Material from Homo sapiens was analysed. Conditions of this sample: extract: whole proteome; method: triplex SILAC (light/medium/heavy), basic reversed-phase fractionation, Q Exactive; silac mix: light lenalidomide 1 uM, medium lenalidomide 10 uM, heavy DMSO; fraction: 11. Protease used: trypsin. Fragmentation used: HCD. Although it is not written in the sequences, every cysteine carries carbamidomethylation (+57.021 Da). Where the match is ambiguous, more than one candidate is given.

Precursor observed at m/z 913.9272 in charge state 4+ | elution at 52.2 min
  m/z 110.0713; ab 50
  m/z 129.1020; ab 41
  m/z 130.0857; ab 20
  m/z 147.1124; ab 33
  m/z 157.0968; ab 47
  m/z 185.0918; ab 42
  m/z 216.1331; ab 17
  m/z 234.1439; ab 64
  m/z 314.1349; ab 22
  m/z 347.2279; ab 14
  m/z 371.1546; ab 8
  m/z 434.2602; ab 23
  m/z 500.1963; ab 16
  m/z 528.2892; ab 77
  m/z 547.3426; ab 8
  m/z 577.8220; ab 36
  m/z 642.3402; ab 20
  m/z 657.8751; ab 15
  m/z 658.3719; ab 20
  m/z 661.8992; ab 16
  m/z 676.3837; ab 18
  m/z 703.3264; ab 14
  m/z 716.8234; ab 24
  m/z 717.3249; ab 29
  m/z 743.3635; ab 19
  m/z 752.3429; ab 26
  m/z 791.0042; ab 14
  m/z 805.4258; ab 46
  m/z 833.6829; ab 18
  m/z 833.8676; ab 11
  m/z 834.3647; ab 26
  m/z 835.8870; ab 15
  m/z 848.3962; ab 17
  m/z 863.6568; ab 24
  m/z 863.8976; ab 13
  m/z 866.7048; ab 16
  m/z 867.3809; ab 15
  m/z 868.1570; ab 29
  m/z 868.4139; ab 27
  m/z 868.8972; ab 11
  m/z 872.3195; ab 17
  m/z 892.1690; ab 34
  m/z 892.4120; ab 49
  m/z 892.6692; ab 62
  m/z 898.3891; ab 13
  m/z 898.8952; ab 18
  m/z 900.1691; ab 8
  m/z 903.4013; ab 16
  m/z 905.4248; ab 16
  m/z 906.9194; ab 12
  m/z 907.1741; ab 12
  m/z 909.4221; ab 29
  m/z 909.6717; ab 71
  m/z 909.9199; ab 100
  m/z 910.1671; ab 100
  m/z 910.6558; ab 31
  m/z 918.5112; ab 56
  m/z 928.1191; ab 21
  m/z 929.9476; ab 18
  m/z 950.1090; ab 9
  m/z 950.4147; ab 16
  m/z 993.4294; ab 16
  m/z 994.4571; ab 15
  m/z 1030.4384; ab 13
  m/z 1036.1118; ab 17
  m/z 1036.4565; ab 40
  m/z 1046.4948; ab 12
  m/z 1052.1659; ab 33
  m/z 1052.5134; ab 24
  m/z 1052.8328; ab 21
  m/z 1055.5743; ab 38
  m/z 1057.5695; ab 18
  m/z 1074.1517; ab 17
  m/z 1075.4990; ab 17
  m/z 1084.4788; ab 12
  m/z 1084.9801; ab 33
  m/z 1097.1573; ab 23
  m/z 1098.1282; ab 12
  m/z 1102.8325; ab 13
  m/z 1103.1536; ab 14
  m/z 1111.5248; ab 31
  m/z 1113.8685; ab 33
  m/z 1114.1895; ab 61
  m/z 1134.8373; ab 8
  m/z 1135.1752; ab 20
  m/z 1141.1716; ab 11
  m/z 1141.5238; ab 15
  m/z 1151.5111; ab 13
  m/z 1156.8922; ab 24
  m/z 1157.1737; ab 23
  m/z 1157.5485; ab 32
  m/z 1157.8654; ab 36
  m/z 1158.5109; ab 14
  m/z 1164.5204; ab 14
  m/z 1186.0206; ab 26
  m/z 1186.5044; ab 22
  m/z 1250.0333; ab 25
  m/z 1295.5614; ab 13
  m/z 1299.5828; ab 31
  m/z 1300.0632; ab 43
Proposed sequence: SPEGEQEDRPGLHAYEKEDSDEVHLEELSLSK, confident
Elemental formula: C154H238N42O61
Matched intensity: 60%
From protein: Lymphocyte-specific protein 1 (LSP1, P33241)
Fragment annotation:
  110.0713 immonium H
  129.1020 y1-H2O
  130.0857 y1-NH3
  147.1124 y1
  157.0968 a2
  185.0918 b2
  216.1331 y2-H2O
  234.1439 y2
  314.1349 b3
  347.2279 y3
  371.1546 b4
  434.2602 y4
  500.1963 b5
  528.2892 y9^2+
  547.3426 y5
  577.8220 y10^2+
  642.3402 y11^2+
  658.3719 y6-H2O
  676.3837 y6
  716.8234 b13^2+
  717.3249 b13^2+ M+1
  743.3635 y13^2+
  752.3429 b14^2+
  805.4258 y7
  833.6829 b22^3+
  833.8676 b15^2+
  866.7048 b23^3+
  872.3195 b8
  892.1690 y31^4+
  892.4120 y31^4+ M+1
  892.6692 y31^4+ M+2
  898.3891 b16^2+
  898.8952 b16^2+ M+1
  909.4221 precursor-H2O^4+
  909.6717 precursor-NH3^4+
  909.9199 precursor-NH3^4+ M+1
  910.1671 precursor-NH3^4+ M+2
  918.5112 y8
  950.1090 b25^3+
  1036.1118 b27^3+
  1055.5743 y9
  1075.4990 y18^2+
  1084.4788 b19^2+
  1102.8325 b29^3+
  1113.8685 y29^3+
  1156.8922 y30^3+
  1250.0333 b22^2+
  1295.5614 b12
  1299.5828 b23^2+